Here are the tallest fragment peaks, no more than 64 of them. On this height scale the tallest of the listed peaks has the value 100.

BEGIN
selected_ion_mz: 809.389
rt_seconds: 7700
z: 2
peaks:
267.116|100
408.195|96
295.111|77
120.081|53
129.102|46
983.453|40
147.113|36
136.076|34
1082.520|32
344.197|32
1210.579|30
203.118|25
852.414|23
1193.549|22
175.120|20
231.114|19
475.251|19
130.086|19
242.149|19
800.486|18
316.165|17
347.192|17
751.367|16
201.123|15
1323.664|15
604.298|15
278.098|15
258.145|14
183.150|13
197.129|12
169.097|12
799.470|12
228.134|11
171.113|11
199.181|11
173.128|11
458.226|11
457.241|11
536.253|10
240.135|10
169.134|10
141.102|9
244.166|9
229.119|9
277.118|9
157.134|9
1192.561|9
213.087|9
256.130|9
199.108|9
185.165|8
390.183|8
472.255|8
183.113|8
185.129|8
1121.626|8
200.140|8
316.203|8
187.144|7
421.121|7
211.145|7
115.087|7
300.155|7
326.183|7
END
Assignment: M(+15.99)FIQVMTFEQAEK, probability 99%
Modifications: oxidation on M1
Formula: C72H112N16O22S2
Share of listed intensity explained: 68%
Backbone bonds with an ion: 10 of 12
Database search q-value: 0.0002
Residues the ladder does not order: M1-F2, A11-E12
Identified fragments: y1 = 147.113; y3 = 347.192; y4 = 475.251; y5 = 604.298; y6 = 751.367; y7 = 852.414; y8 = 983.453; y9 = 1082.520; y10 = 1210.579; y11 = 1323.664; b2 = 295.111; b3 = 408.195; b4 = 536.253; y1-H2O = 129.102; y1-NH3 = 130.086; y2-H2O = 258.145; y4-H2O = 457.241; y4-NH3 = 458.226; y10-H2O = 1192.561; y10-NH3 = 1193.549; b2-CH4SO = 231.114; b3-CH4SO = 344.197; b3-H2O = 390.183; b4-CH4SO = 472.255; a2 = 267.116; internal QV-CO = 200.140; internal QV = 228.134; internal IQ = 242.149; internal FE = 277.118; immonium F = 120.081

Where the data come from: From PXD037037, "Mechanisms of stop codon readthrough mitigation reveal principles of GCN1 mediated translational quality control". Species in the dataset: Caenorhabditis elegans and Homo sapiens. enzyme=trypsin. Mass spectrometer Q Exactive HF, fragmentation HCD.